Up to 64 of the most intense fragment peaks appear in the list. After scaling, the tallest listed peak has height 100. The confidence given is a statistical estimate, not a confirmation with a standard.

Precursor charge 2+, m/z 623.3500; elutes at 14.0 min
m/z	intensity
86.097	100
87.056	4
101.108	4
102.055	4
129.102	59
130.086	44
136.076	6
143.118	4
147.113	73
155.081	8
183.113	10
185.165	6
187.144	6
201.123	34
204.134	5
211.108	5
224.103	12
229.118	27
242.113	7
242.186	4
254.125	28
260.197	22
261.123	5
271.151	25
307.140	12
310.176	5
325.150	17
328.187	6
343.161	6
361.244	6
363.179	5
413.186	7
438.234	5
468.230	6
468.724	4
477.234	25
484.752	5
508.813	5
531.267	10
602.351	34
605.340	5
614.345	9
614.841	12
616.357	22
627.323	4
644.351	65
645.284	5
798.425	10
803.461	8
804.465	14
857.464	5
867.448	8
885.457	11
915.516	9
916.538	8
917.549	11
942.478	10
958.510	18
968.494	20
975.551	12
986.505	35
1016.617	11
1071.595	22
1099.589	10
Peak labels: {"147.113": "y1", "260.197": "y2", "361.244": "y3", "602.351": "y6", "975.551": "y9", "271.151": "b2", "531.267": "b4", "644.351": "b5", "798.425": "b7", "885.457": "b8", "986.505": "b9", "1099.589": "b10", "129.102": "y1-18", "130.086": "y1-17", "242.186": "y2-18", "254.125": "b2-17", "627.323": "b5-17", "867.448": "b8-18", "968.494": "b9-18", "484.752": "b9-18^2+", "87.056": "a1", "616.357": "a5", "857.464": "a8", "958.510": "a9", "1071.595": "a10", "614.345": "prec-18^2+", "614.841": "prec-17^2+", "155.081": "int PG", "224.103": "int PGS-18", "242.113": "int PGS", "261.123": "int PY", "343.161": "int PGST", "86.097": "imm L/I", "101.108": "imm K", "136.076": "imm Y"}
Match: NRPYIPGSTIK [99%]
PTMs: none; Chemical formula: C56H92N16O16; Precursor mass error: -1.8 ppm; Species: Acetivibrio thermocellus; Neutral mass: 1244.685 Da

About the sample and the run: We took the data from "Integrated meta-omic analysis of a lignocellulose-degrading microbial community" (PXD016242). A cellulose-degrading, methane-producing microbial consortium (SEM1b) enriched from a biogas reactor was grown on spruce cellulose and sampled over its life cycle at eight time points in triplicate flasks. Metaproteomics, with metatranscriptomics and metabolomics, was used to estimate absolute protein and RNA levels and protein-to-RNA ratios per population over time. Peptides were produced with trypsin as the protease. Fragment spectra were generated by HCD and measured on Q Exactive.